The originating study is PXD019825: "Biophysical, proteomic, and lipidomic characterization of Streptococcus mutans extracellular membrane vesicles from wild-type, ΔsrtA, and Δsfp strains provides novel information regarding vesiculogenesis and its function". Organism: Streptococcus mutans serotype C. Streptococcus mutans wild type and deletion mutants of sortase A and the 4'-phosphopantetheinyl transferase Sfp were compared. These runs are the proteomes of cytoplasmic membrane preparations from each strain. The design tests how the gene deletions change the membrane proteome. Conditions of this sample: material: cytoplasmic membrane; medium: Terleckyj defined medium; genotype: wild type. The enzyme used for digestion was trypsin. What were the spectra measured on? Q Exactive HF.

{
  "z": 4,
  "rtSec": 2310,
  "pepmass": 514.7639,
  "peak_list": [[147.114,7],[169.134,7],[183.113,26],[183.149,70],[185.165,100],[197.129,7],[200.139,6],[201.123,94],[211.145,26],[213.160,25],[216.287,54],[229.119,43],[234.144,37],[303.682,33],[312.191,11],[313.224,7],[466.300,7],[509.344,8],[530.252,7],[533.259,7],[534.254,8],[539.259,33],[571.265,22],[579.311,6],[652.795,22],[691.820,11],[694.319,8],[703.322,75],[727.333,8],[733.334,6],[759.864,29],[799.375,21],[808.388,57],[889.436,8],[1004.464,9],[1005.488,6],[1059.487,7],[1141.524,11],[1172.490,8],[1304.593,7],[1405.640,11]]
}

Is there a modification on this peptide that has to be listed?
No, none to report.

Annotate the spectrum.
147.114 -> y1 | 169.134 -> internal-VP-CO | 183.149 -> internal-PI-CO | 185.165 -> a2 | 197.129 -> internal-VP | 201.123 -> internal-VE-CO | 211.145 -> internal-PI | 213.160 -> b2 | 229.119 -> internal-VE | 234.144 -> y2 | 312.191 -> internal-PIT | 539.259 -> y14^3+ | 571.265 -> y10^2+ | 652.795 -> y11^2+ | 694.319 -> y12-H2O^2+ | 703.322 -> y12^2+ | 733.334 -> y7 | 759.864 -> y13^2+ | 799.375 -> y14-H2O^2+ | 808.388 -> y14^2+ | 889.436 -> y8 | 1004.464 -> y9 | 1141.524 -> y10 | 1304.593 -> y11 | 1405.640 -> y12

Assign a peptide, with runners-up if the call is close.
{"LVEVPITYHDRPEGSESK": "firm, 99%"}

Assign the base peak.
Peak at m/z 185.165, assigned a2: the first 2 residues (LV), charge 1+, minus CO.

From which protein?
Uncharacterized protein (Q8KZ89), residues 189 to 206 (other genes whose proteins hold it: 1).